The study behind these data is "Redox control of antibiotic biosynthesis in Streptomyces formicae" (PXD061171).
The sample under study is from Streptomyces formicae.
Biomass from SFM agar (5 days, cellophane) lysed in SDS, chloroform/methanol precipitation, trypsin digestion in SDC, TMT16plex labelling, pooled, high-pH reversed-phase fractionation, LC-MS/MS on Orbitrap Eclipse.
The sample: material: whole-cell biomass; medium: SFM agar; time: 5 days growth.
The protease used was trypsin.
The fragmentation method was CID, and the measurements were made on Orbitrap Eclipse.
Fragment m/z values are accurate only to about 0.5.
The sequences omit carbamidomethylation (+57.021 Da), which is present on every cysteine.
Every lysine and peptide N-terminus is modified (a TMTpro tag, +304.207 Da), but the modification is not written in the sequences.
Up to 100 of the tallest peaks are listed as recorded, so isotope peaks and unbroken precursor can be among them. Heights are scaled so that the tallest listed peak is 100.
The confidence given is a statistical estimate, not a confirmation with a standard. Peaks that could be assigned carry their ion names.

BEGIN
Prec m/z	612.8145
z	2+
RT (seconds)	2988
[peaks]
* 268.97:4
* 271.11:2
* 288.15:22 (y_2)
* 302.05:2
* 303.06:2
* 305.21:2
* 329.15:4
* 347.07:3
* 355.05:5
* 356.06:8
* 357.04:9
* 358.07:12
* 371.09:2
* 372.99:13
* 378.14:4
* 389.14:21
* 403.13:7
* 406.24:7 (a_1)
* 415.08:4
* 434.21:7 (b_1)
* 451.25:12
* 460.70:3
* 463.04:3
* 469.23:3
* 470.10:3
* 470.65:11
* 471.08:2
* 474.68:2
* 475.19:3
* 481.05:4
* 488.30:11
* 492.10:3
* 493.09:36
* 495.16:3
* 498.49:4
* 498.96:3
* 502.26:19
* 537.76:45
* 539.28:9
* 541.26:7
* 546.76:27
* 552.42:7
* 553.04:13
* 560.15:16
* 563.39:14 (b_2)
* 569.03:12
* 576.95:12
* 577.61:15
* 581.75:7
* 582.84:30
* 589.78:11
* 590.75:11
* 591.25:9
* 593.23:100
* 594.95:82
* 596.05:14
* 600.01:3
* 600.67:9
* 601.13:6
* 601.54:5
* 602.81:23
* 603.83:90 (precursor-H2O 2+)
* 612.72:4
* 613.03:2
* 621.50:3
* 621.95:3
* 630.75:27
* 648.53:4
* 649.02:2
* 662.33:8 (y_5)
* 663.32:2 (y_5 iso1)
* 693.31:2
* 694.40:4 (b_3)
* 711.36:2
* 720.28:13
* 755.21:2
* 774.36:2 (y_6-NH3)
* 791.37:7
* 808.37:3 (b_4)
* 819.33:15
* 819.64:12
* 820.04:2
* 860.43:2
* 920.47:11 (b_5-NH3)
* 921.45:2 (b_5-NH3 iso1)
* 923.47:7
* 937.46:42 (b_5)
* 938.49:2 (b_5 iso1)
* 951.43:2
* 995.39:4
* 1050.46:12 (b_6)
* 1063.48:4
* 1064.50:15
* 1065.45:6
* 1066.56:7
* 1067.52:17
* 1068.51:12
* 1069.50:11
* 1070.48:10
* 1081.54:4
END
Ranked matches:
- EEMNELR: 99%
Modified residues: only the fixed ones | Chemical formula: C44[13C]7H86N12[15N]2O18S | Theoretical neutral mass: 1223.6141 Da | Backbone bonds with an ion: 6 of 6 | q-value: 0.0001 | From protein: Ribbon-helix-helix protein CopG domain-containing protein (KY5_5352, A0A291QEY9) | Organism: Streptomyces formicae | Measured neutral mass: 1223.614 Da | Residues whose order the peaks leave open: none